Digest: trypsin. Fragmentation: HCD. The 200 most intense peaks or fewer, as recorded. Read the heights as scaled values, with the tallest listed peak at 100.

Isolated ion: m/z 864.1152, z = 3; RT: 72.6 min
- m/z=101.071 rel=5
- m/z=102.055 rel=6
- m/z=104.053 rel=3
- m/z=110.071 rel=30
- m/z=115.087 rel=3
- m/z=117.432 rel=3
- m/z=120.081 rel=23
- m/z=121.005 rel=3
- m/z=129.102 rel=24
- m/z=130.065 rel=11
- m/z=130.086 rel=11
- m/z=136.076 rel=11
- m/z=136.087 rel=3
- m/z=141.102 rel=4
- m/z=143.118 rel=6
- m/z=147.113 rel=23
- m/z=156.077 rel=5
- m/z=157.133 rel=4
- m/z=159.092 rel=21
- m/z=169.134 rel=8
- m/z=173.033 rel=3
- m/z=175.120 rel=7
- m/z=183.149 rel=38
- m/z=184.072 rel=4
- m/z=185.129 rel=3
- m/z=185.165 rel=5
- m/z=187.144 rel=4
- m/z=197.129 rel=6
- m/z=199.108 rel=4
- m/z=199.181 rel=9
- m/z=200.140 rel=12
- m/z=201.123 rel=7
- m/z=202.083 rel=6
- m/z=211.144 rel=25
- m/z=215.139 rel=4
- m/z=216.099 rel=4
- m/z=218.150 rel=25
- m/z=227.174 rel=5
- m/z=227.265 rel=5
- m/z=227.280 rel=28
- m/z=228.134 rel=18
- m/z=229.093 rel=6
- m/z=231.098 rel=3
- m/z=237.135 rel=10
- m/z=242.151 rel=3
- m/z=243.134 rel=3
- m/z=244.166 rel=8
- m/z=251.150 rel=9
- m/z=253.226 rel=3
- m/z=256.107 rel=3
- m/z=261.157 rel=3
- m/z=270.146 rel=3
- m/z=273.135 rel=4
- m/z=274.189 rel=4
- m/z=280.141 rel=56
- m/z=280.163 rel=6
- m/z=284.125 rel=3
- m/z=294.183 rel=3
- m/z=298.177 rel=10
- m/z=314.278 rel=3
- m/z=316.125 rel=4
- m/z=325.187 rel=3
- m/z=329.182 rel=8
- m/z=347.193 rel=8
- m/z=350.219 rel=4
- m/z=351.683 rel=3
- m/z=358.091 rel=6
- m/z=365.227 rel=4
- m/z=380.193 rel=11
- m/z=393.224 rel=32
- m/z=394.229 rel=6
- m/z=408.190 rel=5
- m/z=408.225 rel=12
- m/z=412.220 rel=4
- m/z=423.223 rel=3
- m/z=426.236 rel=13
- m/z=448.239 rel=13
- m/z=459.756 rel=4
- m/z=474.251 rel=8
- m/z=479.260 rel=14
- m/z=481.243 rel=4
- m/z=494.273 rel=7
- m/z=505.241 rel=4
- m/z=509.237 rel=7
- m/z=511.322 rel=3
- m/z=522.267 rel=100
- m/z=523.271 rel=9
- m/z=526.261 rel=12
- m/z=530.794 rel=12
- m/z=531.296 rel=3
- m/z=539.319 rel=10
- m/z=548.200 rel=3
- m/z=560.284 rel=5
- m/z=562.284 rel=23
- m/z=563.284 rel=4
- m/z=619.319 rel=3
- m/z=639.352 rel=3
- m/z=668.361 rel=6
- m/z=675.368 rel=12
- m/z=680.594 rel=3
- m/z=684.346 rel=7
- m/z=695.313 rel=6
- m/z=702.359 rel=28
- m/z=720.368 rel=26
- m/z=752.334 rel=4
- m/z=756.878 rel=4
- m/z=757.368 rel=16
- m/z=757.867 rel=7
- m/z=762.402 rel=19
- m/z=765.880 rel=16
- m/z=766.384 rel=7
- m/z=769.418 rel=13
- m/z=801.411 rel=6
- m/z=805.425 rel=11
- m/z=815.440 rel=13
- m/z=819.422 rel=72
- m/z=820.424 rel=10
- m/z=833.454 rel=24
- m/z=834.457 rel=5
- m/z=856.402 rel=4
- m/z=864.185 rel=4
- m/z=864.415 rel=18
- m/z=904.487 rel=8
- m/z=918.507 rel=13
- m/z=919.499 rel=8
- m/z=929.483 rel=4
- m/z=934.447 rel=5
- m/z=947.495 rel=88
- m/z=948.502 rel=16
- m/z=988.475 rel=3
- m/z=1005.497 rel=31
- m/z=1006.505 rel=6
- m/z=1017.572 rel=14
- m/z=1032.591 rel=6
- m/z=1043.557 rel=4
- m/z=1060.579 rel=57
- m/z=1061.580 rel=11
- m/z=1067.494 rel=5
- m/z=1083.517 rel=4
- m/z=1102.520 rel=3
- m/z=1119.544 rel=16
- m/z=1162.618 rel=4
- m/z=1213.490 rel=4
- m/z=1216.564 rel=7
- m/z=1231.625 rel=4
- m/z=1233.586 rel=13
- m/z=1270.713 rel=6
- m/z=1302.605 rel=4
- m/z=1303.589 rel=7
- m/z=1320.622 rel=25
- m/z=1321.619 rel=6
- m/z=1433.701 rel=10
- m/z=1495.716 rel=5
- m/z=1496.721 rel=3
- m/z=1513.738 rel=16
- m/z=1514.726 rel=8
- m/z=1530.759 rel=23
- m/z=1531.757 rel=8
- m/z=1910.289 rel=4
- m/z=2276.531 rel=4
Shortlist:
- (+43.01)-VHLEPTINLPLSNNWGSINTEAK	fairly high, 85%
Formula: C114H180N32O37
Monoisotopic mass: 2589.3187 Da
Precursor mass error: +2.0 ppm
Bonds covered: 21 of 22
Residues whose order the peaks leave open: V1-H2
Peak annotations: b4 (522.267), b8 (947.495), y8 (819.422), b9 (1060.579), b2 (280.141), internal-LP-CO (183.149), b3 (393.224), y9 (1005.497), Imm-H (110.071), b6-H2O (702.359), b6 (720.368), y12 (1320.622), y2 (218.150), internal-LP (211.144), y1-H2O (129.102), b7 (833.454), y5 (562.284), y14 (1530.759), y1 (147.113), Imm-W (159.092), y7 (762.402), internal-IN (228.134), y14 2+ (765.880), b8 isotope (948.502), y14-NH3 (1513.738), y10 (1119.544), y14-NH3 2+ (757.368), internal-PTIN (426.236), b7-H2O (815.440), y4 (448.239), y11 (1233.586), b7-H2O 2+ (408.225), y2-H2O (200.140), internal-PLSNN (526.261), y6 (675.368), b9 2+ (530.794), b9 isotope (1061.580), internal-HLE (380.193), y1-NH3 (130.086), y8 isotope (820.424), internal-PLS (298.177), y13 (1433.701), internal-PTINL (539.319), b4 isotope (523.271), internal-HL (251.150), y3-H2O (329.182), y3 (347.193), y14 isotope (1531.757), a8 (919.499), b8 2+ (474.251), y14 2+ isotope (766.384), y2-NH3 (201.123), y11-NH3 (1216.564), y12-NH3 (1303.589), a4 (494.273), y14-NH3 2+ isotope (757.867), a9 (1032.591), y9 isotope (1006.505), b11 (1270.713), Imm-E (102.055), internal-TI-H2O (197.129), internal-SN (202.083), internal-NN (229.093), y8-H2O (801.411), y12 isotope (1321.619), b3 isotope (394.229), b7 isotope (834.457), internal-PLSN (412.220), y12-H2O (1302.605), internal-SNN (316.125), y5-NH3 2+ (273.135), b9-NH3 (1043.557), b8-H2O (929.483), a3 (365.227), y5 isotope (563.284), internal-NT (216.099), internal-TI (215.139), internal-PT (199.108), internal-TI-CO (187.144), y14-H2O 2+ (756.878), internal-SN-H2O (184.072), y9-NH3 (988.475), internal-TE (231.098), y10-NH3 (1102.520), b6-H2O 2+ (351.683), internal-LE (243.134), b5 (619.319), a1 (115.087), b9 2+ isotope (531.296), internal-NLP (325.187)